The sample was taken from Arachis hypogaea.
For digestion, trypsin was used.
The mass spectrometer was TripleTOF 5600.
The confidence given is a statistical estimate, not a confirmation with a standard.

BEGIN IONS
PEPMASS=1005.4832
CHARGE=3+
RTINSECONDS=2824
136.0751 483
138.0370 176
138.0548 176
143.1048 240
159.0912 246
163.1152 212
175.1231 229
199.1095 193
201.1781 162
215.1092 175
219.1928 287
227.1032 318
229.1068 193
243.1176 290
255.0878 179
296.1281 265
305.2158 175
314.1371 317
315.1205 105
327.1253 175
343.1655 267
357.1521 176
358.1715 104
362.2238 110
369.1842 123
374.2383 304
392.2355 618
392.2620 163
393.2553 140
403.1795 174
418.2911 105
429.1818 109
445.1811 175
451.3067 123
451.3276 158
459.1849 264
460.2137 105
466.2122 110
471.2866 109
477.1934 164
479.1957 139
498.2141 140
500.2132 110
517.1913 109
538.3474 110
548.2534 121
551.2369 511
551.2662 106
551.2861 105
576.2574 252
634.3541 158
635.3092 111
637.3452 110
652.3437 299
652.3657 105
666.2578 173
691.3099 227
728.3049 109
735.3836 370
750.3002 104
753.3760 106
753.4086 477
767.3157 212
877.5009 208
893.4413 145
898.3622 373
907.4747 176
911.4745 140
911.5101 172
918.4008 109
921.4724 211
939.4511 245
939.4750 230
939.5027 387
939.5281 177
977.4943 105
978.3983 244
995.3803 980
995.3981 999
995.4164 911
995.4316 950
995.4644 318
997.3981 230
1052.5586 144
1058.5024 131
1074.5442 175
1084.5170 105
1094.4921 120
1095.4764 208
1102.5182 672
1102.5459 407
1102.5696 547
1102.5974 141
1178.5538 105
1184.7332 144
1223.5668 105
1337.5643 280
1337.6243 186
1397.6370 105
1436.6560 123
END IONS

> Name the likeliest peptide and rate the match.
1. [+304.2054]-SPYTWYPESYVDQVPMTDMNMR (0.99)

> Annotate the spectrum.
Imm-Y 136.08
Imm-W 159.09
PES internal 314.14
y_3-NH3 403.18
b_2-H2O 471.29
y_8 2+ 498.21
PYTW internal 548.25
y_4 551.24
b_3-H2O 634.35
b_3 652.37
y_5 666.26
b_4-H2O 735.38
y_6-NH3 750.30
b_4 753.41
y_6 767.32
y_7 898.36
b_5-H2O 921.47
b_5 939.48
y_8-NH3 978.40
y_8 995.42
y_9 1094.49
b_6 1102.55
y_11 1337.56
y_12 1436.66